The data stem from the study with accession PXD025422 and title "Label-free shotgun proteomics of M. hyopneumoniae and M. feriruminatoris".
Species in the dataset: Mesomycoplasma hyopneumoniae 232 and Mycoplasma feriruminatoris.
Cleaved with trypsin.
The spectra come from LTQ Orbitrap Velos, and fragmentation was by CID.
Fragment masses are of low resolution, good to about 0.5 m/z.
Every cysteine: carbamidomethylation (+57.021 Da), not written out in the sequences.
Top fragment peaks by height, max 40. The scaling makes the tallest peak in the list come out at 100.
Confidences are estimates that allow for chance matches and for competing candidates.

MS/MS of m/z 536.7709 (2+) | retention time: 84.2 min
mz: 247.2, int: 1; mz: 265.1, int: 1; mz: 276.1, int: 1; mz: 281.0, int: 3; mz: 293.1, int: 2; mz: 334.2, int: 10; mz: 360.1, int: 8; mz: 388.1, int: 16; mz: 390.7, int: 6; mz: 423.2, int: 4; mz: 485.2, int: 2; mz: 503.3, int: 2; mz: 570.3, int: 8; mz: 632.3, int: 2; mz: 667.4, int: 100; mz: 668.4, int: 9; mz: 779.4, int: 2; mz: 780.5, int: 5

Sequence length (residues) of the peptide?
Residues: 8.

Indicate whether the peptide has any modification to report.
Nope.

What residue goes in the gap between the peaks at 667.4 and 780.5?
The separation is 113.1, consistent with leucine or isoleucine (L/I) at residue mass 113.1.

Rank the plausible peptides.
EYLPFFEK (firm)

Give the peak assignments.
{"265.1": "a2+", "276.1": "y2+", "293.1": "b2+", "334.2": "y5++", "388.1": "b3-H2O+", "390.7": "y6++", "423.2": "y3+", "485.2": "b4-H2O+", "503.3": "b4+", "570.3": "y4+", "632.3": "b5-H2O+", "667.4": "y5+", "668.4": "y5+ isotope", "779.4": "b6-H2O+", "780.5": "y6+"}